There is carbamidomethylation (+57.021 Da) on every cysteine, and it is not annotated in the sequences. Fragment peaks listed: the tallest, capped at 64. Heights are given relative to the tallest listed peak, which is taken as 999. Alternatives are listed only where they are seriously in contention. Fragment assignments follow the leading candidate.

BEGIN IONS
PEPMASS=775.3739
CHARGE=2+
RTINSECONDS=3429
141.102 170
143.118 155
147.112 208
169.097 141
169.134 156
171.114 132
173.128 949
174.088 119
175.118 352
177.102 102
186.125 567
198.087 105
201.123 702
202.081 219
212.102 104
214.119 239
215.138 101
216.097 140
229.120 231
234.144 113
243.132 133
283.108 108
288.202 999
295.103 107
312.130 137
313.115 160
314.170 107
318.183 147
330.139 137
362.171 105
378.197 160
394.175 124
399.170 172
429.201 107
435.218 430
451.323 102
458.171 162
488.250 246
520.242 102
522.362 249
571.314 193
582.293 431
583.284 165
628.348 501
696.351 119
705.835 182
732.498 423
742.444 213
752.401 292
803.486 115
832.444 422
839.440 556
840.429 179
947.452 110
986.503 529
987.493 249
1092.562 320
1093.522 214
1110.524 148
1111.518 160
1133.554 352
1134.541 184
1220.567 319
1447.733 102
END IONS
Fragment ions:
y1 147.112
y2 234.144
y4 378.197
y5 435.218
y6 582.293
y8 752.401
y9 839.440
y10 986.503
y11 1133.554
b2 202.081
b3 330.139
b3-H2O 312.130
b3-NH3 313.115
b4-H2O 399.170
a2 174.088
int(GLF) 318.183
Assignment: NSQSFFSGLFGGSSK - high, 90%
Mods: none; Formula: C69H100N18O23; Cleavages seen: 11 of 14; Taxon: Homo sapiens; Neutral mass: 1548.733 Da

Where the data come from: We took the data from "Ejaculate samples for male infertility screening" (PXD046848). Material from Homo sapiens was analysed. The study compares the proteome of whole ejaculate with the proteomes of seminal plasma and spermatozoa separated from the same ejaculate. The aim is to judge whether ejaculate can serve as a simple specimen for protein markers of male fertility. Semen came from three healthy normozoospermic fertile donors; each fraction was measured by label-free shotgun proteomics with technical replicate injections. Sample details: material: spermatozoa; clinical group: healthy normozoospermic fertile. The peptides result from digestion with trypsin. Spectra were acquired on Q Exactive HF.